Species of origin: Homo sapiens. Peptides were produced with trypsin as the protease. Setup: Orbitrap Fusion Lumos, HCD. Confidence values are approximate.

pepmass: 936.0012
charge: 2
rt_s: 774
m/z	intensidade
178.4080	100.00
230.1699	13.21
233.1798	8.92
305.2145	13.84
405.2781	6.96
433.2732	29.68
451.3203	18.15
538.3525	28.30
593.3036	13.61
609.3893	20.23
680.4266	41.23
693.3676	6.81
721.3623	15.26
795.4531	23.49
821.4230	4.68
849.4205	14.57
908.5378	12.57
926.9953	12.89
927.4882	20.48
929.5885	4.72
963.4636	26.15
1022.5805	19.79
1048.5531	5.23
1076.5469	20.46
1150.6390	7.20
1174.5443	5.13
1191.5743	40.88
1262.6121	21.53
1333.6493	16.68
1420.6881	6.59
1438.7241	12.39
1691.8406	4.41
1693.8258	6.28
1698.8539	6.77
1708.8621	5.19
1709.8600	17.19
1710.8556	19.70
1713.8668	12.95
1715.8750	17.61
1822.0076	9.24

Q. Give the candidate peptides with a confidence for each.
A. (+304.21)-QC(+57.02)QQNLDAASK(+304.21)
Probability correct: 0.99

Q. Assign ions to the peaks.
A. {"intact tag": 305.2145, "a1": 405.2781, "b1": 433.2732, "y1": 451.3203, "y2": 538.3525, "b2": 593.3036, "y3": 609.3893, "y4": 680.4266, "a3": 693.3676, "b3": 721.3623, "y5": 795.4531, "a4": 821.4230, "b4": 849.4205, "y6": 908.5378, "precursor-H2O^2": 926.9953, "precursor-NH3^2": 927.4882, "b5": 963.4636, "y7": 1022.5805, "a6": 1048.5531, "b6": 1076.5469, "y8": 1150.6390, "b7-NH3": 1174.5443, "b7": 1191.5743, "b8": 1262.6121, "b9": 1333.6493, "b10": 1420.6881, "y10": 1438.7241}

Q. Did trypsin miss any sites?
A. There are none.

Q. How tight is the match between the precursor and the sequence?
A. Theoretical m/z 936.0005; mass error +0.8 ppm.